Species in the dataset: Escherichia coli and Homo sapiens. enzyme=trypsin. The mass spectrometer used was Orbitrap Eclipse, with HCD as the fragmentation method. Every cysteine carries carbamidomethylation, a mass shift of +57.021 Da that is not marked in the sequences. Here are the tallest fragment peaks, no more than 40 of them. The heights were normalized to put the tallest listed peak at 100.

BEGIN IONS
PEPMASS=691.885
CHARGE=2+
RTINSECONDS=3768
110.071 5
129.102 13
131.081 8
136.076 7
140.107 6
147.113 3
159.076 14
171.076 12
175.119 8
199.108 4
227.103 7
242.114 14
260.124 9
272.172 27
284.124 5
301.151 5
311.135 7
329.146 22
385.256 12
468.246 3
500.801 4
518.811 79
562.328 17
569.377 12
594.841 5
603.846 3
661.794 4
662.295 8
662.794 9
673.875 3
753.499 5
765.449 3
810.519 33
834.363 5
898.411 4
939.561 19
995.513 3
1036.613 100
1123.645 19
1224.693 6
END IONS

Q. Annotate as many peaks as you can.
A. y1 +R (175.12), y2 +P (272.17), y3 +L (385.26), y4 +K[+56.0262] (569.38), y5 +K[+56.0262] (753.50), y6 +G (810.52), y7 +E (939.56), y8 +P (1036.61), y8²⁺ (518.81), y9 +S (1123.65), y9²⁺ (562.33), y10 +T (1224.69), b2 +SA (159.08), b3 +T (260.12), y10-H2O²⁺ (603.85), b3-H2O (242.11), b4-H2O (329.15), a2 (131.08), internal-PE-CO (199.11), internal-PE (227.10), internal-PEG (284.12), internal-PEGK[+56.0262] (468.25), internal-PEGK[+56.0262]K[+56.0262]L (765.45)

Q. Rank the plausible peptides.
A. SATSPEGK[+56.0262]K[+56.0262]LPR [highly likely]

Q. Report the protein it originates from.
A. Elongation factor 2 (EEF2, P13639, Homo sapiens), residues 276 to 287.

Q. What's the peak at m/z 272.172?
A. Peak at m/z 272.172, assigned y2: the last 2 residues (PR), charge 1+.

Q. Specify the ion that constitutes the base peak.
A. The peak at m/z 1036.613 belongs to y8, i.e. the last 8 residues (PEGKKLPR), charge 1+.

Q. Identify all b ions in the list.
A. b2 and b3.